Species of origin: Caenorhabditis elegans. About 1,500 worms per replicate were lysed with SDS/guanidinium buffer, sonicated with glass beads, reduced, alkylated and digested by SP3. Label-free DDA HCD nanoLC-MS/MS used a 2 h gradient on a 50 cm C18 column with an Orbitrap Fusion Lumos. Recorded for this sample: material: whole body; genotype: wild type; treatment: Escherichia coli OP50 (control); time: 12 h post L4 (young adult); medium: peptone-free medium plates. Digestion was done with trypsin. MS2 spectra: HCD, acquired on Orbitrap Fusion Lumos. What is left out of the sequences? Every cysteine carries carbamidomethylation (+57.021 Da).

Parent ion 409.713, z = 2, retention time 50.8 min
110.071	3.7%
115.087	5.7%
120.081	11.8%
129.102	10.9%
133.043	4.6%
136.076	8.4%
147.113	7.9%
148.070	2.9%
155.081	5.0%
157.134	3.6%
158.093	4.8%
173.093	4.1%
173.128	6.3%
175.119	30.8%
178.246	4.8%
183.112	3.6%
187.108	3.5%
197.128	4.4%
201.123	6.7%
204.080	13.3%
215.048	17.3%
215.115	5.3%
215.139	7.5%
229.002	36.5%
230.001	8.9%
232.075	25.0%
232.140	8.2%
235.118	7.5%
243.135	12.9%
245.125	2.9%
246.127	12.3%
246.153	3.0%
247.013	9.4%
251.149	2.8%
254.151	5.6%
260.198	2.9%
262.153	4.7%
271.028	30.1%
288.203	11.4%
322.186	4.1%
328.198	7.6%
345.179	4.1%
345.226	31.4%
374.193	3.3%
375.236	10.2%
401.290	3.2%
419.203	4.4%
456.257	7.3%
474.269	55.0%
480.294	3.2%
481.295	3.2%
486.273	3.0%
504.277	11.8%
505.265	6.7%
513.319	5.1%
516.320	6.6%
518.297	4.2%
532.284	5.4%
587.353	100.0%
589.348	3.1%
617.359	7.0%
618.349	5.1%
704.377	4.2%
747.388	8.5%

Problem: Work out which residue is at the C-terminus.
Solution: R, arginine.

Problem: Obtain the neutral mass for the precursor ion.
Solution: Taking the proton mass 1.00728 off the m/z and then multiplying by 2 gives 817.411 Da.

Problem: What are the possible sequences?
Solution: ACLELGR
Confidence in the match: firm, 98%

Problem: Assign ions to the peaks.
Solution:
ion	m/z
imm C(cam)	133.043
y1-NH3	158.093
y1	175.119
a2	204.080
y2-NH3	215.115
internal LE-CO	215.139
b2	232.075
y2	232.140
internal LE	243.135
y3-NH3	328.198
y3	345.226
y6(2+)	374.193
y4-H2O	456.257
y4	474.269
y5	587.353
y6	747.388

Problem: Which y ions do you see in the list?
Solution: y1, y2, y3, y4, y5 and y6.

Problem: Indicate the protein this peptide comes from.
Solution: CPG4 domain-containing protein (CELE_E01G4.6, G5EDV0), residues 759 to 765; it is shared, with other genes numbering 2.